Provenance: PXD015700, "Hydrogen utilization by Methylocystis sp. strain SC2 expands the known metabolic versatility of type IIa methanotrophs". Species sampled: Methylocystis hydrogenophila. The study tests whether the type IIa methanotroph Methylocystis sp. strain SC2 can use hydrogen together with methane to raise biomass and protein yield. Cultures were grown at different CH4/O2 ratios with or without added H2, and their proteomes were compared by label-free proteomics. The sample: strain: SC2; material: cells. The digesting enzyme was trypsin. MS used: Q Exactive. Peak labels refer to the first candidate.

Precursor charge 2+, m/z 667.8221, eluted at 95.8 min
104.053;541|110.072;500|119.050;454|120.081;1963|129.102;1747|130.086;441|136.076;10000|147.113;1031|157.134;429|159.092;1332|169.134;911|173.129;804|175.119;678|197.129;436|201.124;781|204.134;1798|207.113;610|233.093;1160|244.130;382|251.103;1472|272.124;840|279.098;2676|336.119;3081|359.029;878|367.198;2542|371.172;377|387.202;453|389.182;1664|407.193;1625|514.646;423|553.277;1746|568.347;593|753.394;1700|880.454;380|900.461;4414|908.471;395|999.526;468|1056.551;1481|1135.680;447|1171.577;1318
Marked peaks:
120.081 imm. F
129.102 y_1-H2O+
130.086 y_1-NH3+
136.076 imm. Y
147.113 y_1+
159.092 imm. W
173.129 int SL-CO
201.124 int SL
204.134 y_2+
251.103 a_2+
272.124 int DGV
279.098 b_2+
336.119 b_3+
367.198 y_3+
387.202 int SLW
553.277 y_4+
753.394 y_6+
900.461 y_7+
999.526 y_8+
1056.551 y_9+
1171.577 y_10+
First choice: YDGVFSLWYGK
P(correct): 60%
Not ruled out: YDGVFSIWYGK, 35%
I/L variants: identical fragment masses.
Observed mass: 1333.630 Da